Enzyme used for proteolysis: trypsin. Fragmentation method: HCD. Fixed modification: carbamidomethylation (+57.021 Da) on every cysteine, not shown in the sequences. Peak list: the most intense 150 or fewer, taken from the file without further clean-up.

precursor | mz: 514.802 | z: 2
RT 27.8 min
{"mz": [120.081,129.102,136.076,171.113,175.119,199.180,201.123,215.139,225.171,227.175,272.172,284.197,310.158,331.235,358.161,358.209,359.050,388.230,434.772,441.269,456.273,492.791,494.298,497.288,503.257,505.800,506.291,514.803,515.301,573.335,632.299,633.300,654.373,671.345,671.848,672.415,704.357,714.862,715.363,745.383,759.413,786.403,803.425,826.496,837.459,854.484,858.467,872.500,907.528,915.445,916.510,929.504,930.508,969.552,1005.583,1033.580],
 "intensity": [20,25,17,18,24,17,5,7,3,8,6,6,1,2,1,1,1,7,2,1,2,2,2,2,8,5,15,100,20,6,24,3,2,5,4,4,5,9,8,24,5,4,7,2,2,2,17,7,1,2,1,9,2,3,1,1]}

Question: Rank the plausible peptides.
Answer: RLWPTLSR - very strong, 99%

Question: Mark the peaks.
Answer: 514.803 is prec^2, 175.119 is y1, 515.301 is prec^2 M+1, 506.291 is prec-NH3^2, 872.500 is y7, 573.335 is y5, 759.413 is y6, 505.800 is prec-H2O^2, 826.496 is a7, 854.484 is b7, 654.373 is b5, 456.273 is b3, 837.459 is b7-NH3, 358.209 is y3-NH3